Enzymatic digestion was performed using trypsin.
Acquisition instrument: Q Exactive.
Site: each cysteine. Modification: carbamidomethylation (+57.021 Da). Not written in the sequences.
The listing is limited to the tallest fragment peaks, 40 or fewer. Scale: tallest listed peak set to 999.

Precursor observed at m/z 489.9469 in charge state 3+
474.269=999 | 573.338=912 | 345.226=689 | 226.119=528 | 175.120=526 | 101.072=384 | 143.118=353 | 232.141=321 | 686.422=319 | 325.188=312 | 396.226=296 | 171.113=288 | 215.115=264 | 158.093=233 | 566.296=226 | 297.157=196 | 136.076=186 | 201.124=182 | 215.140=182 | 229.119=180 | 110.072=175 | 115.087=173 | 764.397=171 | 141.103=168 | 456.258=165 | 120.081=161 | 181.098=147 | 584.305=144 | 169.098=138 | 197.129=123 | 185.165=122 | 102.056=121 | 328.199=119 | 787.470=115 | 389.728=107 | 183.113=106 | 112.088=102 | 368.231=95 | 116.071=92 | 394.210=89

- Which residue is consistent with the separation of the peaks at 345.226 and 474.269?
  Observed 129.043, residue mass 129.043, matched to glutamate (E).

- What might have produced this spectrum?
  APQVSTPTLVEIGR - 99%

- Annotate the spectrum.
  - 175.120: y1
- 232.141: y2
- 345.226: y3
- 474.269: y4
- 573.338: y5
- 686.422: y6
- 787.470: y7
- 169.098: b2
- 297.157: b3
- 396.226: b4
- 584.305: b6
- 158.093: y1-NH3
- 215.115: y2-NH3
- 328.199: y3-NH3
- 456.258: y4-H2O
- 566.296: b6-H2O
- 764.397: b8-H2O
- 141.103: a2
- 368.231: a4
- 143.118: int(IG-CO)
- 171.113: int(IG)
- 197.129: int(TL-H2O)
- 201.124: int(VE-CO)
- 215.140: int(TL)
- 226.119: int(PQ)
- 229.119: int(VE)
- 325.188: int(PQV)
- 101.072: imm(Q)
- 102.056: imm(E)
- 112.088: imm(R-NH3)

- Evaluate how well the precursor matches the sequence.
  That is an error of +6.5 ppm, since the calculated m/z is 489.9437.